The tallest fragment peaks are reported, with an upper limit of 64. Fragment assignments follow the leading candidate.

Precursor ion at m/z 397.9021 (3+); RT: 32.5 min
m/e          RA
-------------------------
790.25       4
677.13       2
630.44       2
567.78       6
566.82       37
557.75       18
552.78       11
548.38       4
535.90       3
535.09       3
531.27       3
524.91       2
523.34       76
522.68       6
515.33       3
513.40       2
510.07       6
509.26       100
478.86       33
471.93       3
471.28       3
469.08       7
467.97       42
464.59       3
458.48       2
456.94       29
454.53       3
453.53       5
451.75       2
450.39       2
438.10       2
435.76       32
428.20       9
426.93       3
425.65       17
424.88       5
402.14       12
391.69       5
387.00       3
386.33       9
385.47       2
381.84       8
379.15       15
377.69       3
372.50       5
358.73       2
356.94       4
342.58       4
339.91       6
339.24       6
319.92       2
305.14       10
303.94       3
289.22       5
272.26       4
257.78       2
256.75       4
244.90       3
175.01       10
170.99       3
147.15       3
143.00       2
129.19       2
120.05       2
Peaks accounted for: {"y2 +NR": 289.22, "y3 +I": 402.14, "y4 +L": 515.33, "y6^2 +NK": 379.15, "y7^2 +I": 435.76, "y9^2 +SF": 552.78, "b6^2": 339.24, "b7 +L": 790.25, "y1 or b2": 175.01, "y8^2 or b9^2": 509.26, "imm. F": 120.05}
Candidate: SSFINKLINR (0.99)
Modified residues: none
Chemical formula: C53H90N16O15
Error: +6.1 ppm
Share of listed intensity explained: 32%
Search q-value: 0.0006
From protein: Probable GTP-binding protein EngB (engB, A0A2T5ILL3)
Precursor neutral mass: 1190.684 Da
Stretches of unproven order: S2-F3, N5-K6, N9-R10

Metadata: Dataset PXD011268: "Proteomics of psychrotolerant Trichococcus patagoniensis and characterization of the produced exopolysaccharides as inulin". Taxonomy: Trichococcus patagoniensis. Recorded for this sample: strain: DSM 18806T; material: cells; treatment: growth at 0 °C; extract: French press lysate, in-gel tryptic digest; fraction: gel slice d. The peptides result from digestion with trypsin. Instrument: LTQ Orbitrap (fragmentation by CID). Fragment tolerance: 0.5 m/z.